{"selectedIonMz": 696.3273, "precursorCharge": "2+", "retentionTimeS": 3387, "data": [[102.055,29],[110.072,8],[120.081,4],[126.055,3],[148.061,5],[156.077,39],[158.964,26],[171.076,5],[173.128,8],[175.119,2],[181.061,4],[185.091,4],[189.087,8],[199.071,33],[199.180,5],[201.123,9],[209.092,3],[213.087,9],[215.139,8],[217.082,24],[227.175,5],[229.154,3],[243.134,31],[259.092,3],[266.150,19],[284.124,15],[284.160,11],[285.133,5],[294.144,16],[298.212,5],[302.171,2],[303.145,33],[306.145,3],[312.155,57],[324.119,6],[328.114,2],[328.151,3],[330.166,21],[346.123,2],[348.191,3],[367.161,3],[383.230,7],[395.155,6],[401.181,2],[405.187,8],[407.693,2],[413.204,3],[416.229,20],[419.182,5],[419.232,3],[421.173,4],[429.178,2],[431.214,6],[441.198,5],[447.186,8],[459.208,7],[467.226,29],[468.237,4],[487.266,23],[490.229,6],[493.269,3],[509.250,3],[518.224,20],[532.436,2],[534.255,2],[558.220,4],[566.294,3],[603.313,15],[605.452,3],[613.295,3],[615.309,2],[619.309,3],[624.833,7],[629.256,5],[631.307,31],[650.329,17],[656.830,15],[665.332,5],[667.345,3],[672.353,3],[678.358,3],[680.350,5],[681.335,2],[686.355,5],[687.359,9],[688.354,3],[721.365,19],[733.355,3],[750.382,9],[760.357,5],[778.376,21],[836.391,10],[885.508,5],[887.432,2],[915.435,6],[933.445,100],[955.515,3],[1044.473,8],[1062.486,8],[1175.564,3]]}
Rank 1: ESLEPDAYALFH, 0.99
Mods: none; Molecular formula: C64H90N14O21; Explained intensity: 67%; Bond coverage: 10 of 11; Protein match: E3 ubiquitin-protein ligase RNF31 (RNF31, Q96EP0); Taxon: Homo sapiens
Peak assignments: 156.077 (y1 +H) | 303.145 (y2 +F) | 416.229 (y3 +L) | 487.266 (y4 +A) | 650.329 (y5 +Y) | 721.365 (y6 +A) | 836.391 (y7 +D) | 933.445 (y8 +P) | 467.226 (y8²⁺) | 1062.486 (y9 +E) | 1175.564 (y10 +L) | 217.082 (b2 +ES) | 330.166 (b3 +L) | 459.208 (b4 +E) | 285.133 (y2-H2O) | 915.435 (y8-H2O) | 1044.473 (y9-H2O) | 199.071 (b2-H2O) | 312.155 (b3-H2O) | 441.198 (b4-H2O) | 102.055 (a1) | 189.087 (a2) | 302.171 (a3) | 431.214 (a4) | 173.128 (SL-CO internal) | 185.091 (PD-CO internal) | 201.123 (SL internal) | 213.087 (PD internal) | 215.139 (LE-CO internal) | 243.134 (LE internal) | 284.124 (PDA internal) | 306.145 (AYA internal) | 348.191 (YAL internal) | 421.173 (DAYA internal) | 447.186 (PDAY internal) | 518.224 (PDAYA internal) | 631.307 (PDAYAL internal) | 110.072 (imm H) | 120.081 (imm F)

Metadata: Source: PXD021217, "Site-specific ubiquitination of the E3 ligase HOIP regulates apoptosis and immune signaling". Species sampled: Homo sapiens. Sample conditions: strain: HEK293T; material: cells; extract: GST-linear TUBE pulldown, in-gel tryptic digest. The digest was prepared with trypsin. The measurements used Q Exactive as the mass spectrometer and HCD for fragmentation.